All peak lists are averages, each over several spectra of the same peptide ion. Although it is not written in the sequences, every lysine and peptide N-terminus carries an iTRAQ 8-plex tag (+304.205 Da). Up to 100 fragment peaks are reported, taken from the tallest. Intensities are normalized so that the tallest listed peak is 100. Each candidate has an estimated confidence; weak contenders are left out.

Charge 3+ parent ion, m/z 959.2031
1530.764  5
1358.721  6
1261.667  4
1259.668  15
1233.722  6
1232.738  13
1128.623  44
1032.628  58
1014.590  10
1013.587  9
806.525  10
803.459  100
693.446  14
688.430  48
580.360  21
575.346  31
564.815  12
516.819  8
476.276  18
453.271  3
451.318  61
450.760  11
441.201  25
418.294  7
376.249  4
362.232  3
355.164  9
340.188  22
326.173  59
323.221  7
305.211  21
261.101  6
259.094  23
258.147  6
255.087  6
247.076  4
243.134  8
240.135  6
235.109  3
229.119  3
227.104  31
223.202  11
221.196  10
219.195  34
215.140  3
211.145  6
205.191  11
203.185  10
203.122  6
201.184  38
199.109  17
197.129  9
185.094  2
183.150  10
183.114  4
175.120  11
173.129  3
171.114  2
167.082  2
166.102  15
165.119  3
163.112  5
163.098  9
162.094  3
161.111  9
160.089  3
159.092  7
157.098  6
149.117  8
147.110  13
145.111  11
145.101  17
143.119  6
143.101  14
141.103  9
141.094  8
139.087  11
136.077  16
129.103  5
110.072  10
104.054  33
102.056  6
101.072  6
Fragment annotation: 451.318 -> y1 +K, 580.360 -> y2 +E, 693.446 -> y3 +L, 806.525 -> y4 +L, 1032.628 -> y6 +PE, 516.819 -> y6^2, 1232.738 -> y8 +SL, 362.232 -> b1 +G, 476.276 -> b2 +N, 575.346 -> b3 +V, 688.430 -> b4 +I, 803.459 -> b5 +D, 1013.587 -> b7 +PL, 1128.623 -> b8 +D, 1259.668 -> b9 +M, 1358.721 -> b10 +V, 1530.764 -> b12 +DG, 1014.590 -> y6-18, 143.119 -> int GI-28, 171.114 -> int GI, 183.150 -> int PL-28, 199.109 -> int PE-28, 211.145 -> int PL, 215.140 -> int EL-28, 227.104 -> int PE, 229.119 -> int ID, 240.135 -> int GIS-18, 243.134 -> int EL, 247.076 -> int DM, 258.147 -> int GIS, 326.173 -> int IDP, 340.188 -> int LPE, 441.201 -> int DPLD, 453.271 -> int LPEL, 102.056 -> imm E, 104.054 -> imm M, 305.211 -> tag ion, 1233.722 -> y8 M+1
Interpretation: GNVIDPLDMVDGISLPELLEK
Confidence: 99%
Modifications: only the fixed ones
Theoretical neutral mass: 2874.5874 Da
Intensity explained: 63%
Source protein: Valine--tRNA ligase (valS, P07118)
Residues: 560-580
Taxon: Escherichia coli
Stretches of unproven order: P6-L7, D11-G12, S14-L15, P16-E17

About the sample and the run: This sample is of Escherichia coli origin. Fragmentation by HCD.